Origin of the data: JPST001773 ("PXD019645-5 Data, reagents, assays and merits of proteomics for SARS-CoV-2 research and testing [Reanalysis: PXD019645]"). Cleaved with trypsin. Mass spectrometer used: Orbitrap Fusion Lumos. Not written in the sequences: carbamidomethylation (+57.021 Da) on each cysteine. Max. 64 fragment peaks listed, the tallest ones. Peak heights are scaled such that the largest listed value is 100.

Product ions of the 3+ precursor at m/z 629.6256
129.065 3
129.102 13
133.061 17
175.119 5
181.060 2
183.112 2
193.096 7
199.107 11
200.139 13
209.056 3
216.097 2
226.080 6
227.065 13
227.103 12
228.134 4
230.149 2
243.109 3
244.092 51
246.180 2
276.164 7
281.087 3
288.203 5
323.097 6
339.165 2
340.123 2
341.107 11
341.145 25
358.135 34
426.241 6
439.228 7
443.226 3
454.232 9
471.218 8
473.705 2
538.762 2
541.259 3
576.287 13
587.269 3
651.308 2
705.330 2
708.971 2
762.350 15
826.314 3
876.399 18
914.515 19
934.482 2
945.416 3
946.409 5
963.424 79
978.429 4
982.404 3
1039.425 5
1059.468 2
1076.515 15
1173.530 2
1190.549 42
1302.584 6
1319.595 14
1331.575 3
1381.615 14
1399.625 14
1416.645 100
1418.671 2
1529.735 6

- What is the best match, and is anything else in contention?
  DQNLPENISNGEHYTR
Estimated confidence: very strong

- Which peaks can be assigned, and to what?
  y1 = 175.119; int PE-CO = 199.107; int NL-CO = 200.139; a2 = 216.097; b2-H2O = 226.080; b2-NH3 = 227.065; int PE = 227.103; int NL = 228.134; int QN = 243.109; b2 = 244.092; y2 = 276.164; b3-H2O = 340.123; b3-NH3 = 341.107; int PEN = 341.145; b3 = 358.135; y3 = 439.228; a4 = 443.226; b4 = 471.218; y8-NH3 2+ = 473.705; y9 2+ = 538.762; int PENIS = 541.259; y4 = 576.287; y10-NH3 2+ = 587.269; y5 = 705.330; y6 = 762.350; y7 = 876.399; y8-H2O = 945.416; y8 = 963.424; y9 = 1076.515; y10-NH3 = 1173.530; y10 = 1190.549; y11 = 1319.595; y12-NH3 = 1399.625; y12 = 1416.645; y13 = 1529.735

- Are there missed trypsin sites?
  No, none.

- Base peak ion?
  The peak at m/z 1416.645 is y12: the last 12 residues (PENISNGEHYTR), charge 1+.

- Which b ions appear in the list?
  b2, b3 and b4.